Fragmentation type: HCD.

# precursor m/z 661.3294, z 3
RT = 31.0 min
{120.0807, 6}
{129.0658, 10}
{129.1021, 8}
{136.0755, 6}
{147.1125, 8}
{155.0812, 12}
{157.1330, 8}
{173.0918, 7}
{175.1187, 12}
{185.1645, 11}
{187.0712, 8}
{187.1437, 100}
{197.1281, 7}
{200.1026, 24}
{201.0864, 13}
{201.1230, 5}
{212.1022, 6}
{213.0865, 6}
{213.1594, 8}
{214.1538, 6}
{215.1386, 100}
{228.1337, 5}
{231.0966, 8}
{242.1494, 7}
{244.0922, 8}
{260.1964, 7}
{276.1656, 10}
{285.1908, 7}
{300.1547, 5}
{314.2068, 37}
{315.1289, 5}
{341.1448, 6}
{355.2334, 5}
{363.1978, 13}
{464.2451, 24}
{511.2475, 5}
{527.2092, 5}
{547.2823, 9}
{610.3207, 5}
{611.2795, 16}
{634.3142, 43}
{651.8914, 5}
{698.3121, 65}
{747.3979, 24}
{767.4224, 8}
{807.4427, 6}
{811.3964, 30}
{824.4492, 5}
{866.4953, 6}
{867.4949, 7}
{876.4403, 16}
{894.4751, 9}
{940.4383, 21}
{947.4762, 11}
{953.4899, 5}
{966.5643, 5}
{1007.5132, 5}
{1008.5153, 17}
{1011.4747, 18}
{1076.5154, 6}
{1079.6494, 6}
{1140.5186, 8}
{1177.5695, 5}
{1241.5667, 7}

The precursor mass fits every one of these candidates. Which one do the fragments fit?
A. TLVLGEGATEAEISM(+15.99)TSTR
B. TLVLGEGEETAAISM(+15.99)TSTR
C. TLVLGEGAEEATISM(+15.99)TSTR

Chosen: A (TLVLGEGATEAEISM(+15.99)TSTR). Matched b and y ions stand at 13 for A, 10 for B and 10 for C.

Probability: 99%
Ion assignments: [(175.1187, "y1"), (276.1656, "y2"), (363.1978, "y3"), (464.2451, "y4"), (611.2795, "y5"), (698.3121, "y6"), (811.3964, "y7"), (940.4383, "y8"), (1011.4747, "y9"), (1140.5186, "y10"), (1241.5667, "y11"), (215.1386, "b2"), (314.2068, "b3"), (547.2823, "y5-CH4SO"), (634.3142, "y6-CH4SO"), (341.1448, "y6-NH3++"), (747.3979, "y7-CH4SO"), (876.4403, "y8-CH4SO"), (947.4762, "y9-CH4SO"), (1076.5154, "y10-CH4SO"), (1177.5695, "y11-CH4SO"), (197.1281, "b2-H2O"), (824.4492, "b9-H2O"), (953.4899, "b10-H2O"), (187.1437, "a2"), (129.0658, "GA internal"), (155.0812, "AT-H2O internal"), (173.0918, "AT internal"), (185.1645, "LV-CO internal"), (187.0712, "GE internal"), (201.0864, "EA internal"), (201.1230, "IS internal"), (213.0865, "TE-H2O internal"), (213.1594, "LV internal"), (231.0966, "TE internal"), (244.0922, "GEG internal"), (300.1547, "LGE internal"), (315.1289, "GEGA internal")]